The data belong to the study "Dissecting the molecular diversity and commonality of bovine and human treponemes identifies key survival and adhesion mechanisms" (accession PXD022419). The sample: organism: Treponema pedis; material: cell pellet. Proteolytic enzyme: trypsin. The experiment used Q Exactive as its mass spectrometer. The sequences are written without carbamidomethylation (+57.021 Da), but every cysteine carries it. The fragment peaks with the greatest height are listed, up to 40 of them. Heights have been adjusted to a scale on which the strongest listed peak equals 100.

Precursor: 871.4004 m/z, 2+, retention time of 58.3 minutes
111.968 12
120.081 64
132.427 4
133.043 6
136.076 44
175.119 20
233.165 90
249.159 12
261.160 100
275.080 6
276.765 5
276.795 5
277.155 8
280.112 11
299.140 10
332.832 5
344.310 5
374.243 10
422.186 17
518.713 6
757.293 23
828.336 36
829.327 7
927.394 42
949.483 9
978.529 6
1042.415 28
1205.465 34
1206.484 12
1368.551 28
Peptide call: IFLYYDVAGYDCSR
Estimated probability: 0.99
Modifications: only the fixed ones
Molecular formula: C80H112N18O24S
Error: +2.6 ppm
Bonds covered: 9 of 13
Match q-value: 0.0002
Order not fixed by the main ion series: I1-F2, G9-D11, C12-S13
Fragment annotation: 261.160 (b2), 233.165 (a2), 120.081 (imm. F), 136.076 (imm. Y), 927.394 (y8), 828.336 (y7), 1205.465 (y10), 1042.415 (y9), 1368.551 (y11), 757.293 (y6), 175.119 (y1), 422.186 (y3), 249.159 (int. LY-28), 374.243 (b3), 277.155 (int. LY), 133.043 (imm. C(cam))